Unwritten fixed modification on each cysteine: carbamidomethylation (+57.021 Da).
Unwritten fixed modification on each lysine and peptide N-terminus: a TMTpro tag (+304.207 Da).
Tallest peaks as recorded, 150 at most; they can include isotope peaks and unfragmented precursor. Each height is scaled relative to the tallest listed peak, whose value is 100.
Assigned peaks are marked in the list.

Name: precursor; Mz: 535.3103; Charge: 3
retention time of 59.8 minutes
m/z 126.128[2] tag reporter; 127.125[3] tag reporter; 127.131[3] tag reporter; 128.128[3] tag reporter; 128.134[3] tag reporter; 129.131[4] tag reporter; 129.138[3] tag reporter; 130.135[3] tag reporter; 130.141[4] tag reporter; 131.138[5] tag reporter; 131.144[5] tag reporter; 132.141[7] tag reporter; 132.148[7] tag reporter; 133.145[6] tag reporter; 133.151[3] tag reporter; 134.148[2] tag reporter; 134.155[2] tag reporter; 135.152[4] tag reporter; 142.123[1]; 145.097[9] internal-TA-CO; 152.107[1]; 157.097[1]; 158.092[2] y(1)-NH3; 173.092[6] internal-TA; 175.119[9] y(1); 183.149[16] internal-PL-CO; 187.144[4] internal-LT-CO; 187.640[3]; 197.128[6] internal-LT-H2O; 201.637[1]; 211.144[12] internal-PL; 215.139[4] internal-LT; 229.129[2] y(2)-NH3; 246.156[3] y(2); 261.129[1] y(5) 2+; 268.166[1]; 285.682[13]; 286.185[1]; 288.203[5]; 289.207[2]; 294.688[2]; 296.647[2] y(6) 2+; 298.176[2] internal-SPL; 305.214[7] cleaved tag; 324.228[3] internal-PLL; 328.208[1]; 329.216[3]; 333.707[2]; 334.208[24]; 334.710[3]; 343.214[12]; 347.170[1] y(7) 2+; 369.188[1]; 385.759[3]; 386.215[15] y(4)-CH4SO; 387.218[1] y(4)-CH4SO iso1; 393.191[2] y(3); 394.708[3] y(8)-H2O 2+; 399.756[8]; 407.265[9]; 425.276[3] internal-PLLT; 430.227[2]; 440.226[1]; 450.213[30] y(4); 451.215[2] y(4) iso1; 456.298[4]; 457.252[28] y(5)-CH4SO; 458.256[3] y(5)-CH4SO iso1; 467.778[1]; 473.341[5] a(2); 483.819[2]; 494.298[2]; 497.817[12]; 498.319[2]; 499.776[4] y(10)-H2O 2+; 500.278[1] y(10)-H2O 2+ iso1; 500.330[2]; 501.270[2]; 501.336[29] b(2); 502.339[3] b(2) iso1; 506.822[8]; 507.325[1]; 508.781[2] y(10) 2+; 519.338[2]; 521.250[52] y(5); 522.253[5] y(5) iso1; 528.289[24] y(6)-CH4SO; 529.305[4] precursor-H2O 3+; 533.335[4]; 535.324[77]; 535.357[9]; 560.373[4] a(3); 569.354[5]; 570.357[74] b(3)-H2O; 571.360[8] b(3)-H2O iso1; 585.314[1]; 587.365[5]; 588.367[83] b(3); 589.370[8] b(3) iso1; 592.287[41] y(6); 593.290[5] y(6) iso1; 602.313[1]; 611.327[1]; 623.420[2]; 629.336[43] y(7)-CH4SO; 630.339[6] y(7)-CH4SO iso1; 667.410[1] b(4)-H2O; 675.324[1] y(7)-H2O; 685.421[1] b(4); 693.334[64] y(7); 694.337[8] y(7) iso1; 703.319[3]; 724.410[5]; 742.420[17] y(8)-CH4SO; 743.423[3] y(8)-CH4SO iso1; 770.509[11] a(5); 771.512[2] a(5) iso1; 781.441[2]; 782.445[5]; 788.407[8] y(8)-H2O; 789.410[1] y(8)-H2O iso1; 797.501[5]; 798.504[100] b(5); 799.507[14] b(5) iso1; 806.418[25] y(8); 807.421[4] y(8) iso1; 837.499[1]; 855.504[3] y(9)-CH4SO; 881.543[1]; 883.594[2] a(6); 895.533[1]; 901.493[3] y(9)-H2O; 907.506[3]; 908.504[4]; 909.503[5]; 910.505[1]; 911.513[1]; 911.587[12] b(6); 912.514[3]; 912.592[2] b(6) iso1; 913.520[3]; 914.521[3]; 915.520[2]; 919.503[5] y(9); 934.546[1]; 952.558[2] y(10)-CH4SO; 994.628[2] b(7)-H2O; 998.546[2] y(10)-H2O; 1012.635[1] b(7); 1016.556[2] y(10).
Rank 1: PVSPLLTAAGM(+15.99)AR (99%)
Modifications: oxidation on M11
Mass error: +0.2 ppm
Matched intensity: 76%
Bonds covered: 11 of 12
From protein: Creatine kinase U-type, mitochondrial (Ckmt1, P30275)
Taxon: Mus musculus
Observed mass: 1602.909 Da
Order not fixed by the main ion series: P1-V2

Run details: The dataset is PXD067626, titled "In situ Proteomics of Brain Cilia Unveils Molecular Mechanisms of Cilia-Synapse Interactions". Organism of origin: Mus musculus. Sample details: extract: streptavidin-enriched biotinylated proteins; fraction: fraction 11. The protease here was trypsin. Method used for fragmentation: HCD.